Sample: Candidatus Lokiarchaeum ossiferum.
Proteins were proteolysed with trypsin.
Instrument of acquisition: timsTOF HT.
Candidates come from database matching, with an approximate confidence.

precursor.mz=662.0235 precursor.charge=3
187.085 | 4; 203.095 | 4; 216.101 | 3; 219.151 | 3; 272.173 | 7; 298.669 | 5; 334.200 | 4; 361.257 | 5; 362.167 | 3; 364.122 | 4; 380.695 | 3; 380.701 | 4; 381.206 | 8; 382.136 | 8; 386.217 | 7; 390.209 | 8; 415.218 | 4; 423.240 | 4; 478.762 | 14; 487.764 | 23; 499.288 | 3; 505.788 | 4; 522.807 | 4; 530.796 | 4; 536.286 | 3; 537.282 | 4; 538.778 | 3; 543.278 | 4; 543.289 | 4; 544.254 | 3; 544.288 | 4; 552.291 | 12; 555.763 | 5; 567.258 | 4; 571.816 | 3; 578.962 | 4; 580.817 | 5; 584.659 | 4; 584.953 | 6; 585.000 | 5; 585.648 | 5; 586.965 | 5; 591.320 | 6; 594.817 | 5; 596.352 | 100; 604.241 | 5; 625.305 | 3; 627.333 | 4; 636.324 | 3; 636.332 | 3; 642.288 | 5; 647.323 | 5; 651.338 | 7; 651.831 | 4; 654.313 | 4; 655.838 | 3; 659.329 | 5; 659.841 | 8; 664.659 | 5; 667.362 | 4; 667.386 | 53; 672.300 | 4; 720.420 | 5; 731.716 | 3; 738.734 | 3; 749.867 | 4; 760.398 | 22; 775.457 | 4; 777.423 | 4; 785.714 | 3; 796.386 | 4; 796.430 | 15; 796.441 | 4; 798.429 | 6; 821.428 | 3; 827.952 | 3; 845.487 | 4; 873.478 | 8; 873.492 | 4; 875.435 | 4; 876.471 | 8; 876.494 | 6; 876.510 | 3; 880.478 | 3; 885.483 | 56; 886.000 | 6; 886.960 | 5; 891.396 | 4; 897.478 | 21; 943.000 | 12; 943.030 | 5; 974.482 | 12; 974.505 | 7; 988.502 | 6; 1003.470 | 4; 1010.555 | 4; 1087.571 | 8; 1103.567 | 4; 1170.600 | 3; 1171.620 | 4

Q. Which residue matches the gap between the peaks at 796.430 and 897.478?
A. A gap of 101.048 fits threonine (T), residue mass 101.048.

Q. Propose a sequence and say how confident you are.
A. VDPSEHPVLLTEAPLNPR, confident, 99%

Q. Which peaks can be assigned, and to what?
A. 272.173: y2 +PR | 386.217: y3 +N | 596.352: y5 +PL | 667.386: y6 +A | 334.200: y6++ | 796.430: y7 +E | 897.478: y8 +T | 1010.555: y9 +L | 505.788: y9++ | 885.483: y16++ | 943.000: y17++ +D | 974.505: b9 | 1087.571: b10 +L | 544.288: b10++ | 594.817: b11++ +T | 659.329: b12++ +E | 390.209: y7-NH3++ | 827.952: y15-H2O++ | 876.471: y16-H2O++ | 1170.600: b11-H2O | 415.218: internal LTEA

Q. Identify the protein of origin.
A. Actin, cytoplasmic 2 (NEF87_003313, A0ABY6HUK8), residues 99 to 116.

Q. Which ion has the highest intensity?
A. That peak, m/z 596.352, is y5: the last 5 residues (PLNPR), charge 1+.

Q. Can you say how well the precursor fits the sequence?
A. The theoretical value, m/z 662.0215, yields a relative error of +3.1 ppm.